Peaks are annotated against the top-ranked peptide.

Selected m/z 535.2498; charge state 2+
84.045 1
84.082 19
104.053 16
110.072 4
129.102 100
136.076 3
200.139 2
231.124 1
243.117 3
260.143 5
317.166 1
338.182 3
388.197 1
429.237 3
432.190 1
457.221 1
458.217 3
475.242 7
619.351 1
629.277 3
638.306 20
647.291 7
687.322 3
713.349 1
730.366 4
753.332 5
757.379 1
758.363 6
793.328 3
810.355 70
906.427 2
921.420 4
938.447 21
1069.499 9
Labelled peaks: y_2 (338.182), y_3 (475.242), y_4 (638.306), y_5 (753.332), y_6 (810.355), y_7 (938.447), b_2 (260.143), b_3 (317.166), b_4 (432.190), y_3-NH3 (458.217), y_6-NH3 (793.328), y_7-NH3 (921.420), b_2-NH3 (243.117), imm K-NH3 (84.082), imm M (104.053), imm H (110.072), imm Y (136.076)
Putative IDs:
1) MKGDYHRY (confidence 99%)
Mods: none
Molecular formula: C47H68N14O13S
Mass error: +3.7 ppm
Bond coverage: 6 of 7
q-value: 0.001
Protein match: 14-3-3 protein epsilon (YWHAE, P62258)
Residues: 124-131
Taxon: Homo sapiens

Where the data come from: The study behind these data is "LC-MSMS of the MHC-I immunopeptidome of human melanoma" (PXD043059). Sample source (organism): Homo sapiens. Sample details: extract: MHC class I immunoprecipitated peptides. Which protease was used? None; the peptides were measured undigested. Run on orbitrap.